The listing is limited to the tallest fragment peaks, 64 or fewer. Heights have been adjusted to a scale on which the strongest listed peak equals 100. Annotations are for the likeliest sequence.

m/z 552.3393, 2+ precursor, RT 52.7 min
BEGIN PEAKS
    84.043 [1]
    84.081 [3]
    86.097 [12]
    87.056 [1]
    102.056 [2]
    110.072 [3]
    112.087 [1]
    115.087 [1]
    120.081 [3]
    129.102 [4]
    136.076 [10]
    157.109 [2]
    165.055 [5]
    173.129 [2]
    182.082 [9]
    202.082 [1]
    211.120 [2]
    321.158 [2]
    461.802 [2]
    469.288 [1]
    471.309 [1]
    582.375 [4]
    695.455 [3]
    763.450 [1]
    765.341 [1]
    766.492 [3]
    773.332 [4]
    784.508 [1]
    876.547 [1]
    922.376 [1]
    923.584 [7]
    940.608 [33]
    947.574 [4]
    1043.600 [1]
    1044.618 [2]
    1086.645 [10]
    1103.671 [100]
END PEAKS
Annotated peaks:
y1 +Y: 182.082
y6: 763.450
y7 +L: 876.547
y8 +A: 947.574
b4: 469.288
b5 +I: 582.375
b6 +I: 695.455
b7 +A: 766.492
b8^2 +R: 461.802
y2-NH3: 321.158
b2-NH3: 211.120
precursor: 1103.671
Imm-L/I: 86.097
Imm-R-NH3: 112.087
Imm-Y: 136.076
Candidate sequences:
  RALQIIARY (high, 99%)
Molecular formula: C50H86N16O12
Calculated monoisotopic mass: 1102.6611 Da
Mass error: +2.7 ppm
Intensity explained: 63%
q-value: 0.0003
Organism: Homo sapiens
Measured neutral mass: 1102.664 Da
Order not fixed by the main ion series: none

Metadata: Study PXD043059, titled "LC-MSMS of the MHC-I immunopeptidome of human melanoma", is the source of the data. Sample origin: Homo sapiens. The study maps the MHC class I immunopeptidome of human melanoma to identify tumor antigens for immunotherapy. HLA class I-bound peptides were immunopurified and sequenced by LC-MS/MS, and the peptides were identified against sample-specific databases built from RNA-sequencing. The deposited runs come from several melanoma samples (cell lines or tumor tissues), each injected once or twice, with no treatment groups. The sample: extract: MHC class I immunoprecipitated peptides. A protease was not used on the sample before the peptides were measured. Which instrument? orbitrap.